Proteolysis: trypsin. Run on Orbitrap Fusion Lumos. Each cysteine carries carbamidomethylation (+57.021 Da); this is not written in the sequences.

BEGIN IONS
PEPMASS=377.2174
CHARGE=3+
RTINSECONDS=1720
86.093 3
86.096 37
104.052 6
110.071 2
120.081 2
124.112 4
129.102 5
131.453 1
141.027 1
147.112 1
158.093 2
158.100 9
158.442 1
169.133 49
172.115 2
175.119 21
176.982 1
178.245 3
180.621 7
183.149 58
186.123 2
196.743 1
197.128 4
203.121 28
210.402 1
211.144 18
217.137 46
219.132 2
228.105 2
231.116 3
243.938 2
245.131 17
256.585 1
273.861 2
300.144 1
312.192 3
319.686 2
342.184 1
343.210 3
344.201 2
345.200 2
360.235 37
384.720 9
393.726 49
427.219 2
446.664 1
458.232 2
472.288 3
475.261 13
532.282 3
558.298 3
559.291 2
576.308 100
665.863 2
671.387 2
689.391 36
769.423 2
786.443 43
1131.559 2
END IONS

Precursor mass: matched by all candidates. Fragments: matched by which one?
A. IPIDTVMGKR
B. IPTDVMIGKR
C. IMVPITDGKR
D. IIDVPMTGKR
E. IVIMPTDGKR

Choose C, IMVPITDGKR. The b and y ions that match come to 4 for A, 6 for B, 11 for C, 3 for D and 5 for E.

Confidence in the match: 99%
Assignments: 86.096 is L/I immonium; 104.052 is M immonium; 158.093 is y1-NH3; 169.133 is int. VP-CO; 175.119 is y1; 180.621 is y3^2+; 183.149 is int. PI-CO; 186.123 is int. GK; 197.128 is int. VP; 203.121 is int. MV-CO; 211.144 is int. PI; 217.137 is a2; 231.116 is int. MV; 245.131 is b2; 312.192 is int. PIT; 343.210 is y3-NH3; 344.201 is b3; 345.200 is y6^2+; 360.235 is y3; 384.720 is y7-H2O^2+; 393.726 is y7^2+; 427.219 is int. PITD; 458.232 is y4-NH3; 475.261 is y4; 558.298 is y5-H2O; 576.308 is y5; 671.387 is y6-H2O; 689.391 is y6; 769.423 is y7-NH3; 786.443 is y7